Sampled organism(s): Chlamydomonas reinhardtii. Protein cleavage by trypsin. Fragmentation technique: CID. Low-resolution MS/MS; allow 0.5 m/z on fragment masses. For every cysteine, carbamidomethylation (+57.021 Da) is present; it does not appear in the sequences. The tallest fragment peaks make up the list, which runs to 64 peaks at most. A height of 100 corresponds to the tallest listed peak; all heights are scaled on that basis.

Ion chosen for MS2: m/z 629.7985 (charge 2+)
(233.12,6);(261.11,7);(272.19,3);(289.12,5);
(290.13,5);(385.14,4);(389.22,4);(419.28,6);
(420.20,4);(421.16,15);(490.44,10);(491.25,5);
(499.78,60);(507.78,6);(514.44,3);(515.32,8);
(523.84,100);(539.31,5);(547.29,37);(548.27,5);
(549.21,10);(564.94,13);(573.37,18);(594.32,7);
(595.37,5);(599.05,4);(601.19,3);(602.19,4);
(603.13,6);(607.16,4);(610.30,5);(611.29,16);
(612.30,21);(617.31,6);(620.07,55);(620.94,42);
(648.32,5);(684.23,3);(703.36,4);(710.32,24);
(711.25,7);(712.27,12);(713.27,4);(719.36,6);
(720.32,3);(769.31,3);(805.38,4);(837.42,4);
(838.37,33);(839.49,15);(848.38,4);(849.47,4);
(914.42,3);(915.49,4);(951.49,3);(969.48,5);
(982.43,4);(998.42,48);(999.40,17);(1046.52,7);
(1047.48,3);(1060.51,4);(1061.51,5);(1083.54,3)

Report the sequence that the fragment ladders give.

The precursor has m/z 629.7985 and charge 2+, which gives a neutral mass of 1257.582 Da.

y ions read from the C-terminal end; the starting point is water plus a proton (19.018):
y2 290.13: +271.11 = a gap, perhaps D + R
y3 389.22: +99.09 = V
y5 547.29: +158.07 = a gap, perhaps A + S, or G + T
y6 710.32: +163.03 = Y
y7 838.37: +128.05 = K/Q
y8 998.42: +160.05 = C(+57.02)
Mass difference, last y ion to MH+: 260.17 = a gap, perhaps E + M, or F + L/I, or L/I + M(+15.99), or P + Y

Series: b; read from: N-terminus; start: a proton (1.007):
b2 261.11: +260.10 = a gap, perhaps E + M, or F + L/I, or L/I + M(+15.99), or P + Y
b3 421.16: +160.05 = C(+57.02)
b4 549.21: +128.05 = K/Q
b5 712.27: +163.06 = Y
b6 769.31: +57.04 = G
b8 969.48: +200.17 = a gap, perhaps A + E, or L/I + S, or T + V
Step from the last b ion to MH+ less water: 271.10 = a gap, perhaps D + R

Joining the ladders at b 769.31 and y 389.22: 101.07 = T

So far the sequence reads [260.10]C(K/Q)YGTV[271.11], with masses in place of the unread parts.

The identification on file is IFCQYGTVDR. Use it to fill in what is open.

- IF: calculated 260.152, observed 260.10
- DR: calculated 271.128, observed 271.11
Peptide mass: 1257.581 Da (calculated).

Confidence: 99%
Peak labels: {"499.78": "y8++", "998.42": "y8", "547.29": "y5", "838.37": "y7", "710.32": "y6", "573.37": "y9++", "999.40": "y8 isotope", "421.16": "b3", "839.49": "y7 isotope", "712.27": "b5", "549.21": "b4", "711.25": "y6 isotope", "261.11": "b2", "233.12": "a2", "290.13": "y2", "969.48": "b8", "548.27": "y5 isotope", "713.27": "b5 isotope", "389.22": "y3", "951.49": "b8-H2O", "769.31": "b6", "272.19": "y2-H2O"}